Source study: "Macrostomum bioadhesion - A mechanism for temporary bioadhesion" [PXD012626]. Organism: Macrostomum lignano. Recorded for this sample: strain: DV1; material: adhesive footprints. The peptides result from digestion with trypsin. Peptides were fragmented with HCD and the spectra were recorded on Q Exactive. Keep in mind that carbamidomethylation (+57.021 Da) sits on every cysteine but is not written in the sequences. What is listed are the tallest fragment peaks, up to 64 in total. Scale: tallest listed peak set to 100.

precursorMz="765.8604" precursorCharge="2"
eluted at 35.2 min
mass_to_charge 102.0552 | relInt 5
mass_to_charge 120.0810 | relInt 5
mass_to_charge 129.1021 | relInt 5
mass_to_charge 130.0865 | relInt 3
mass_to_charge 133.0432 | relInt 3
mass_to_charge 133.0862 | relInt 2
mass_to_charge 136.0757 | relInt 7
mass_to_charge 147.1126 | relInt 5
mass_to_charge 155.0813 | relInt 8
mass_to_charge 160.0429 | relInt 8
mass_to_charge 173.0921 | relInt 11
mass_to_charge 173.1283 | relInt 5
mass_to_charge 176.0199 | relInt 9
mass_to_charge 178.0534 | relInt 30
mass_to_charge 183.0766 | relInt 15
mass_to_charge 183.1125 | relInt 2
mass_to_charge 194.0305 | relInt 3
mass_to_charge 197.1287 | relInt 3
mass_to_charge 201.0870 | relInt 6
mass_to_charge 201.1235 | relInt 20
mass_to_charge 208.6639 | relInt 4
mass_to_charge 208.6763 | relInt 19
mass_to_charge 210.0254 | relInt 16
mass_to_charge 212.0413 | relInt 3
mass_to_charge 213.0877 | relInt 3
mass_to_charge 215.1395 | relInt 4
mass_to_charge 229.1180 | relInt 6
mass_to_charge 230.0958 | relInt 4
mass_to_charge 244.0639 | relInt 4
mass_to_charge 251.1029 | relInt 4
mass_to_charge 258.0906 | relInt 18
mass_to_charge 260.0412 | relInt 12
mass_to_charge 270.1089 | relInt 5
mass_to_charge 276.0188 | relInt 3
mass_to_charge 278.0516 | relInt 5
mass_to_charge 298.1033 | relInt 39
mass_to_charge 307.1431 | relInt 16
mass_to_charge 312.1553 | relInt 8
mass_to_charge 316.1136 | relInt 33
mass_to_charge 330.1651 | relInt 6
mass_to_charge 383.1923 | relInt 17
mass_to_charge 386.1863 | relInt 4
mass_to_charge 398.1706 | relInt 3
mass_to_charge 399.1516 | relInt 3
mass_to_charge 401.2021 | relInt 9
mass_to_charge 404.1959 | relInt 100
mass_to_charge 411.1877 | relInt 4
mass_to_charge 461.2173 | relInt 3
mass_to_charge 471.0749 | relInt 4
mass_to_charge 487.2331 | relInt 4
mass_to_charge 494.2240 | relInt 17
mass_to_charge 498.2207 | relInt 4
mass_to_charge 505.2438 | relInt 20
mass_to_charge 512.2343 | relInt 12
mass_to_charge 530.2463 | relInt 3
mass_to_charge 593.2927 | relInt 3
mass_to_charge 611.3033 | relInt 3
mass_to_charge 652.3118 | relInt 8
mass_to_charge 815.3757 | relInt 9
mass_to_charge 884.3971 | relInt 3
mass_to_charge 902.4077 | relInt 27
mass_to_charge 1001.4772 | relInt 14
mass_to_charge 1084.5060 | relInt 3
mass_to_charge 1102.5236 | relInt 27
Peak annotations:
  404.1959 y3
  298.1033 b3-H2O
  316.1136 b3
  902.4077 y7
  1102.5236 y9
  505.2438 y4
  201.1235 int(TV)
  258.0906 int(PC)
  307.1431 y2
  183.0766 b2-H2O
  1001.4772 y8
  512.2343 b5-H2O
  173.0921 a2
  815.3757 y6
  401.2021 int(ADIT)
  312.1553 int(DIT-H2O)
  652.3118 y5
  136.0757 Y immonium
  330.1651 int(DIT)
  201.0870 b2
  229.1180 int(DI)
  173.1283 int(TV-CO)
  102.0552 a1
  147.1126 y1
  120.0810 F immonium
  129.1021 y1-H2O
  411.1877 b4-H2O
  230.0958 int(PC-CO)
  215.1395 int(IT)
  386.1863 y3-H2O
  251.1029 int(SY)
  487.2331 y4-H2O
  197.1287 int(IT-H2O)
  130.0865 y1-NH3
  133.0432 C(cam) immonium
  611.3033 b6-H2O
  884.3971 y7-H2O
  530.2463 b5
  1084.5060 y9-H2O
  398.1706 int(SYF)
  183.1125 int(TV-H2O)
Best hit: EADITVSYFTPCK (high)
Modified residues: only the fixed ones; Chemical formula: C68H103N15O23S; Error: -0.6 ppm; Backbone bonds with an ion: 11 of 12; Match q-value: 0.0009; Residues the ladder does not order: E1-A2